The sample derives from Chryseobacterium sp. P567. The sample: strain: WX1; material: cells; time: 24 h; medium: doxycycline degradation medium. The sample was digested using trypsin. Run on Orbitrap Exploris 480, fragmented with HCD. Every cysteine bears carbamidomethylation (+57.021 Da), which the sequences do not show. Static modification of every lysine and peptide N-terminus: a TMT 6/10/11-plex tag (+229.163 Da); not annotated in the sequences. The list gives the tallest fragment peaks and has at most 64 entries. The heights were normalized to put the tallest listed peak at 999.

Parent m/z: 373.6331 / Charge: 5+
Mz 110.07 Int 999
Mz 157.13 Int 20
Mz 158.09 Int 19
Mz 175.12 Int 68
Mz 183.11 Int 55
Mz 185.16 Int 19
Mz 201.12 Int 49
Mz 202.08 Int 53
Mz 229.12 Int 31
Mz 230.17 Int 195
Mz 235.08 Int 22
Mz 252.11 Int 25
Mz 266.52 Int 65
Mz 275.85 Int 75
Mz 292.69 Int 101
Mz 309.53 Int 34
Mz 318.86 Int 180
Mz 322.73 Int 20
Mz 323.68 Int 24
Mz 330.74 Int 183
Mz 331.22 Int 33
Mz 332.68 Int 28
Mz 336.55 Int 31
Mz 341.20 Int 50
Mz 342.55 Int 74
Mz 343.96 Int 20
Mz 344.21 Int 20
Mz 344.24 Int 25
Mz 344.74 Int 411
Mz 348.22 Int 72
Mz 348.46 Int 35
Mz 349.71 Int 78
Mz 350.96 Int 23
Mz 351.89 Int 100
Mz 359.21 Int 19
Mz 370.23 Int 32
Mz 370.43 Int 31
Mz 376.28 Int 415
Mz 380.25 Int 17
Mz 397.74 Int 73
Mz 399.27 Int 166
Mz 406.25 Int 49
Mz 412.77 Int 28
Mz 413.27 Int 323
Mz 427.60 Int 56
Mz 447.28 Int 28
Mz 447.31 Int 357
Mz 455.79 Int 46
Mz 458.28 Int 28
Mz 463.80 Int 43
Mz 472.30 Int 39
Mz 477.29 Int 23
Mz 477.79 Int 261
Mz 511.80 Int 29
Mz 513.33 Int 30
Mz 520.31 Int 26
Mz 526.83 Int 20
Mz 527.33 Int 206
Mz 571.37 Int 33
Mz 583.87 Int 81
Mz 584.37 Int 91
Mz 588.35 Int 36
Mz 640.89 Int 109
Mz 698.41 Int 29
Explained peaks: 376.28 y1 +K | 447.31 y2 +A | 584.37 y3 +H | 292.69 y3++ | 698.41 y4 +N | 349.71 y4++ | 406.25 y5++ +I | 455.79 y6++ +V | 520.31 y7++ +E | 331.22 b1 +T | 344.74 b2++ +K | 413.27 b3++ +H | 275.85 b3+++ | 477.79 b4++ +E | 318.86 b4+++ | 527.33 b5++ +V | 351.89 b5+++ | 583.87 b6++ +I | 640.89 b7++ +N | 427.60 b7+++ | 341.20 y4-NH3++ | 397.74 y5-NH3++ | 447.28 y6-NH3++ | 511.80 y7-NH3++ | 370.23 parent-NH3^5 | 201.12 internal EV-CO | 229.12 internal EV | 252.11 internal NH | 110.07 H immonium | 230.17 whole tag | 370.43 parent-NH3^5 isotope
Candidate: TKHEVINHAK (99%)
Formula: C75[13C]12H145N20[15N]3O21 | Mass error: -0.4 ppm | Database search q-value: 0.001 | Stretches of unproven order: none